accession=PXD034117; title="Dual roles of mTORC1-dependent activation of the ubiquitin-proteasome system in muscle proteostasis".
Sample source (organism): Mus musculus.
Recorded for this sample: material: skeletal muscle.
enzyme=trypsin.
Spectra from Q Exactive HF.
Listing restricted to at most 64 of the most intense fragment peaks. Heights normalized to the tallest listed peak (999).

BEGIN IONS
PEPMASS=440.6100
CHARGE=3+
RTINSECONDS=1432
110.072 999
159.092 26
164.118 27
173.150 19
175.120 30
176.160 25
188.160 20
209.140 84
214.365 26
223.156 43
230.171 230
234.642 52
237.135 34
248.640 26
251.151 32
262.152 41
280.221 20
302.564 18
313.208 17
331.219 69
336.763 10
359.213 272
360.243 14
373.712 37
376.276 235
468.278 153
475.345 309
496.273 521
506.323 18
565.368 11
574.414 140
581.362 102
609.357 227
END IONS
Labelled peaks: 376.276: y1+; 475.345: y2+; 574.414: y3+; 359.213: b1+; 496.273: b2+; 248.640: b2++; 609.357: b3+; 373.712: b4++; 331.219: a1+; 468.278: a2+; 581.362: a3+; 209.140: internal HV-CO; 223.156: internal HL-CO; 237.135: internal HV; 251.151: internal HL; 110.072: immonium H; 230.171: cleaved tag
Call: [+229.1629]-EHLHVVK[+229.1629] (90%)
Formula: C55[13C]8H104N14[15N]2O14; Calculated mass: 1318.8127 Da; Error: -3.4 ppm; Matched intensity: 90%; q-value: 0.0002; From protein: Protein ERGIC-53 (Lman1, Q9D0F3); Location: 448-454; Observed mass: 1318.808 Da; Stretches of unproven order: none